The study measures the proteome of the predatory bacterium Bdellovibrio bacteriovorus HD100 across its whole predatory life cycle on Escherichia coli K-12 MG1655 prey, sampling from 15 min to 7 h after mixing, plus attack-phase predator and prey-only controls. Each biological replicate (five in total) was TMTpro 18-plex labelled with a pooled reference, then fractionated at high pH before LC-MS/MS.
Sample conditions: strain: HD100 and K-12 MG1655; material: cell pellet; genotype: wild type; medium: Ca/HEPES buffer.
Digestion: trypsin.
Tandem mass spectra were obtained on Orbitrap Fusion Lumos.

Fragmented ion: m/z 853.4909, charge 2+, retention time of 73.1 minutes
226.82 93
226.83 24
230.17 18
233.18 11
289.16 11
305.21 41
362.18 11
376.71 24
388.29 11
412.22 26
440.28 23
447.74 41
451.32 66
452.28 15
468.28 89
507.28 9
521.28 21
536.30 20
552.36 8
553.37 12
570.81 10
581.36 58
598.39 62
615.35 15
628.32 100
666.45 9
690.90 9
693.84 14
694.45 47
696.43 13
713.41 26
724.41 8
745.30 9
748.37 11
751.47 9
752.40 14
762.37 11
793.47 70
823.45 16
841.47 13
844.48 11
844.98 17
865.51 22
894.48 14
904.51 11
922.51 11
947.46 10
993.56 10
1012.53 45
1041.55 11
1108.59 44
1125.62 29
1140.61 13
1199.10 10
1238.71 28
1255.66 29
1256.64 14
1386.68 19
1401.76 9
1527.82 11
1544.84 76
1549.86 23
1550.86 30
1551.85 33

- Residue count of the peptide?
  9 residues long.

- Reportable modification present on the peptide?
  Yes, this peptide carries a TMTpro tag on the N-terminus and a TMTpro tag on K9.

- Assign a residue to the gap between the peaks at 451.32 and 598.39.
  Difference 147.07, in line with phenylalanine (F) (residue mass 147.07).

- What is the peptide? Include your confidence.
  {"[TMTpro]-YLLGNQDFK[TMTpro]": "99%"}

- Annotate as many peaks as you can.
  468.28 b1 | 451.32 y1 | 598.39 y2 | 581.36 b2 | 694.45 b3 | 1012.53 y6 | 1108.59 b7 | 305.21 cleaved tag | 1255.66 b8 | 1125.62 y7 | 1238.71 y8 | 713.41 y3 | 440.28 a1 | 865.51 b5 | 844.98 p-NH3++ | 841.47 y4 | 553.37 a2 | 844.48 p-H2O++ | 993.56 b6 | 751.47 b4 | 666.45 a3
Likely also present: [TMTpro]-FYHAAFVDMHLEPGSTK[TMTpro], 3+, precursor 853.45. Ions: 552.36 y2 | 615.35 b2 | 752.40 b3 | 793.47 y5 | 894.48 b5 | 922.51 y6 | 1041.55 b6 | 1140.61 b7 | 1386.68 b9